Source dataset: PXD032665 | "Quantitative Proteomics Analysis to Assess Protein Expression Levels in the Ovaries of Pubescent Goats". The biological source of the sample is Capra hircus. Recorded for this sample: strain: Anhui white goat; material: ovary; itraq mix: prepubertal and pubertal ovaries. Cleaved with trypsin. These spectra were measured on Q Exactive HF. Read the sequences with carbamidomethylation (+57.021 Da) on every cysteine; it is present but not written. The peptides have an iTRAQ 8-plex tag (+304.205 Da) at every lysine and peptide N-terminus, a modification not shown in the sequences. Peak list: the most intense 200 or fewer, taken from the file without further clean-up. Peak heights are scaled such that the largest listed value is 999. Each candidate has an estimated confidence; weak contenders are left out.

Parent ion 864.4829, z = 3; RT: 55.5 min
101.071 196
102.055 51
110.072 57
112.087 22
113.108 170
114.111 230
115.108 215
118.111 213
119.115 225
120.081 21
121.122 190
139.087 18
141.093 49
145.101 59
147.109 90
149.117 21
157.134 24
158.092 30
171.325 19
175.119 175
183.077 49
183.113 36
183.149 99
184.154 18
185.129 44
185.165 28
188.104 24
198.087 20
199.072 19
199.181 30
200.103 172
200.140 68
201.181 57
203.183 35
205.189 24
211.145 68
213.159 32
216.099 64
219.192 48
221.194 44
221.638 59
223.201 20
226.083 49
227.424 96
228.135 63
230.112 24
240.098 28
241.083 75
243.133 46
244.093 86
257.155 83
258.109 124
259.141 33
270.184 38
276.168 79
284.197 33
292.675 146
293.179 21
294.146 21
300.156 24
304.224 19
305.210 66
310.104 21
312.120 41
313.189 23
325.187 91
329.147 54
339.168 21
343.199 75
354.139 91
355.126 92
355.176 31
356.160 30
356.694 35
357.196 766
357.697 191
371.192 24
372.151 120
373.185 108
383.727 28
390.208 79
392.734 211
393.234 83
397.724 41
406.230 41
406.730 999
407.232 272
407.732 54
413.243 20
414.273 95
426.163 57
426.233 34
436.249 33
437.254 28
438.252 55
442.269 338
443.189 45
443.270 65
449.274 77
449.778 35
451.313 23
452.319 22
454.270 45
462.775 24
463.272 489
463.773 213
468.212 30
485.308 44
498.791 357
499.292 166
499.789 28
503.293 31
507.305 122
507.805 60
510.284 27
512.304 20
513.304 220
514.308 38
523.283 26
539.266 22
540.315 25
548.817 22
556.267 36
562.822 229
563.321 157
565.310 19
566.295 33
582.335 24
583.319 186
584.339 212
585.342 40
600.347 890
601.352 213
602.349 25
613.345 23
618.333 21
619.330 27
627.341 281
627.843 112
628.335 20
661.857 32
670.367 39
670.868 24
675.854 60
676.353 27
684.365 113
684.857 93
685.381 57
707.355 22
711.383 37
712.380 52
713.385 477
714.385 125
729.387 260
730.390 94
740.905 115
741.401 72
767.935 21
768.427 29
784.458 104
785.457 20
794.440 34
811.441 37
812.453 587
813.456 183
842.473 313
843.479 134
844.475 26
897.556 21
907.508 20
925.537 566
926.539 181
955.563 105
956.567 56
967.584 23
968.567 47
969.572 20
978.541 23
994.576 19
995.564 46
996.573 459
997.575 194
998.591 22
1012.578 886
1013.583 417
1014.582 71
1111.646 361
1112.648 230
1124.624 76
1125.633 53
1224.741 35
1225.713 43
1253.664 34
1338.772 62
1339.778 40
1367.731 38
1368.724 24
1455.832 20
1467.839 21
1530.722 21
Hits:
* HAAEVLAQENLVGLLEPINTR (confident)
Mods: only the fixed ones | Molecular formula: C107[13C]7H191N32[15N]O35 | Monoisotopic mass: 2590.4386 Da | Cleavages seen: 20 of 20 | From protein: Putative hydroxypyruvate isomerase (HYI, A0A452E5Q7) | Species: Capra hircus | Neutral mass: 2590.427 Da | Order taken from the database: none
Assignments:
- 101.071: immonium Q
- 102.055: immonium E
- 110.072: immonium H
- 112.087: immonium R-NH3
- 113.108: reporter
- 114.111: reporter
- 115.108: reporter
- 118.111: reporter
- 119.115: reporter
- 121.122: reporter
- 157.134: internal-LA-CO
- 158.092: y1-NH3
- 175.119: y1
- 183.149: internal-PI-CO
- 184.154: internal-PI-CO 13C
- 185.129: internal-LA
- 185.165: internal-VL-CO
- 188.104: internal-NT-CO
- 198.087: internal-NT-H2O
- 200.103: internal-AQ
- 200.140: internal-NL-CO
- 211.145: internal-PI
- 213.159: internal-VL
- 216.099: internal-NT
- 221.638: b1²⁺
- 226.083: internal-EN-H2O
- 228.135: internal-NL
- 230.112: internal-QE-CO
- 240.098: internal-QE-H2O
- 243.133: internal-LE
- 244.093: internal-EN
- 257.155: b2²⁺
- 258.109: internal-QE
- 259.141: y2-NH3
- 276.168: y2
- 284.197: internal-VLA
- 292.675: b3²⁺
- 293.179: b3²⁺ 13C
- 300.156: internal-AEV
- 305.210: whole tag
- 313.189: internal-LAQ
- 325.187: internal-PIN
- 329.147: internal-AQE
- 354.139: internal-QEN-H2O
- 357.196: b4²⁺
- 357.697: b4²⁺ 13C
- 371.192: internal-AAEV
- 372.151: internal-QEN
- 373.185: y3-NH3
- 390.208: y3
- 397.724: b5-H2O²⁺
- 406.730: b5²⁺
- 407.232: b5²⁺ 13C
- 407.732: b5²⁺ 13C2
- 414.273: a1
- 426.233: internal-PINT
- 442.269: b1
- 443.189: internal-AQEN
- 443.270: b1 13C
- 454.270: b6-H2O²⁺
- 463.272: b6²⁺
- 463.773: b6²⁺ 13C
- 485.308: a2
- 498.791: b7²⁺
- 499.292: b7²⁺ 13C
- 499.789: b7²⁺ 13C2
- 503.293: y4
- 513.304: b2
- 514.308: b2 13C
- 562.822: b8²⁺
- 563.321: b8²⁺ 13C
- 582.335: y5-H2O
- 583.319: y5-NH3
- 584.339: b3
- 585.342: b3 13C
- 600.347: y5
- 601.352: y5 13C
- 618.333: b9-H2O²⁺
- 627.341: b9²⁺
- 627.843: b9²⁺ 13C
- 675.854: b10-NH3²⁺
- 676.353: b10-NH3²⁺ 13C
- 684.365: b10²⁺
- 711.383: y6-H2O
- 713.385: b4
- 714.385: b4 13C
- 729.387: y6
- 730.390: y6 13C
- 740.905: b11²⁺
- 741.401: b11²⁺ 13C
- 784.458: a5
- 785.457: a5 13C
- 794.440: b5-H2O
- 812.453: b5
- 813.456: b5 13C
- 842.473: y7
- 843.479: y7 13C
- 844.475: y7 13C2
- 925.537: b6
- 926.539: b6 13C
- 955.563: y8
- 956.567: y8 13C
- 994.576: y9-H2O
- 995.564: y9-NH3
- 996.573: b7
- 997.575: b7 13C
- 1012.578: y9
- 1013.583: y9 13C
- 1014.582: y9 13C2
- 1111.646: y10
- 1112.648: y10 13C
- 1124.624: b8
- 1125.633: b8 13C
- 1224.741: y11
- 1253.664: b9
- 1338.772: y12
- 1339.778: y12 13C
- 1367.731: b10
- 1368.724: b10 13C